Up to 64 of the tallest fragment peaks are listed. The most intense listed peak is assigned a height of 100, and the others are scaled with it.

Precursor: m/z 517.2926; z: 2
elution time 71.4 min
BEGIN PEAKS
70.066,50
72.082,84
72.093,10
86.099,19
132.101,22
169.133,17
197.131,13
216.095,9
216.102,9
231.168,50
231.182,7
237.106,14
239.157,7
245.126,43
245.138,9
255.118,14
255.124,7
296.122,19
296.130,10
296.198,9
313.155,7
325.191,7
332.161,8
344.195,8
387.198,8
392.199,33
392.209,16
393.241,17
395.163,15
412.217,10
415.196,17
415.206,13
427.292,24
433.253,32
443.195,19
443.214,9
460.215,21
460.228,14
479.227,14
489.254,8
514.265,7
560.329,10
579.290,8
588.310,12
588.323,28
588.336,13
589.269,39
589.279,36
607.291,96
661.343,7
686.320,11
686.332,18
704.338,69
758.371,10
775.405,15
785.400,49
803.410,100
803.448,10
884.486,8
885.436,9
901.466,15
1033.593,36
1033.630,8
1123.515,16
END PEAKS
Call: QSPFFPVVL
How sure: very high, 99%
Mods: none
Molecular formula: C52H76N10O12
Precursor error: +6.0 ppm
Cleavages seen: 7 of 8
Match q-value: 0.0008
Protein: Retrotransposon-derived protein PEG10 (PEG10, Q86TG7)
Organism: Homo sapiens
Residues the ladder does not order: Q1-S2
Identified fragments:
803.41 → b7
607.29 → b5
72.08 → imm. V
704.34 → b6
70.07 → imm. P
231.17 → y2
785.40 → b7-H2O
245.13 → internal-PF
589.28 → b5-H2O
427.29 → y4
132.10 → y1
460.22 → b4
86.10 → imm. L/I
296.12 → b3-NH3
443.20 → b4-NH3
686.33 → b6-H2O
479.23 → internal-SPFF
216.10 → b2
885.44 → b8-NH3
296.20 → internal-PVV
344.20 → internal-FPV
579.29 → a5
332.16 → internal-SPF
313.16 → b3

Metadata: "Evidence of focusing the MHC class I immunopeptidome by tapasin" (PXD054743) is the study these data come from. The biological source of the sample is Homo sapiens. The analysis was done without digesting the sample with a protease. Note that the instrument was TripleTOF 5600.